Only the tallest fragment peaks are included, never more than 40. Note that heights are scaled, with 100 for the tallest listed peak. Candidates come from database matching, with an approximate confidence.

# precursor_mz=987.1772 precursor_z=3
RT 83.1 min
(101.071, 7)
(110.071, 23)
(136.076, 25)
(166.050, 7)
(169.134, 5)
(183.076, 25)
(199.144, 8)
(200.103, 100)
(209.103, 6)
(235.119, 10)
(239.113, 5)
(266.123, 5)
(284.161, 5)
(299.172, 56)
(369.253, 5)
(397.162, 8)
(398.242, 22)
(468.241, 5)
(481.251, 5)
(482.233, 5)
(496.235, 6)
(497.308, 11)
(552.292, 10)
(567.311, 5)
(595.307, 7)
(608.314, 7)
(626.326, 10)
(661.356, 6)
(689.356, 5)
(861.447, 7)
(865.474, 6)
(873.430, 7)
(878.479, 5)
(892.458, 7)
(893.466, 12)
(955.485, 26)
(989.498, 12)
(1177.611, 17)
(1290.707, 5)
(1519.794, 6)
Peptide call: AQVVVMQHPSVITAGYTPVFHAHTAQVA
Confidence in the match: 0.90
Mass error: -2.6 ppm
Backbone bonds with an ion: 8 of 27
Precursor neutral mass: 2958.510 Da
Order taken from the database: A1-Q2, M6-H8, P9-V11, I12-T17, P18-A22, H23-A28
Peaks accounted for:
- y6, 626.326
- y11, 1177.611
- y17 2+, 892.458
- b2 +AQ, 200.103
- b3 +V, 299.172
- b4 +V, 398.242
- b5 +V, 497.308
- b8 +MQH, 893.466
- y6-H2O, 608.314
- b2-NH3, 183.076
- a8, 865.474
- internal VV, 199.144
- internal HA, 209.103
- internal HP, 235.119
- internal HT, 239.113
- internal QH, 266.123
- internal PSV, 284.161
- internal MQH, 397.162
- internal VMQH, 496.235
- internal PVFHA, 552.292
- internal PVFHAH, 689.356
- immonium Q, 101.071
- immonium H, 110.071
- immonium Y, 136.076

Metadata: The material is from Haloferax volcanii. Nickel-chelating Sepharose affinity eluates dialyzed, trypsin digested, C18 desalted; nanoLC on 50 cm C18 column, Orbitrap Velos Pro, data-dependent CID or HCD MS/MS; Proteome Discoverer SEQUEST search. Experimental condition: material: cytoplasmic extract, nickel affinity eluate; extract: His6-tag co-affinity isolation, tryptic digest. The digesting enzyme was trypsin. Spectra were recorded on LTQ Orbitrap Velos using HCD fragmentation.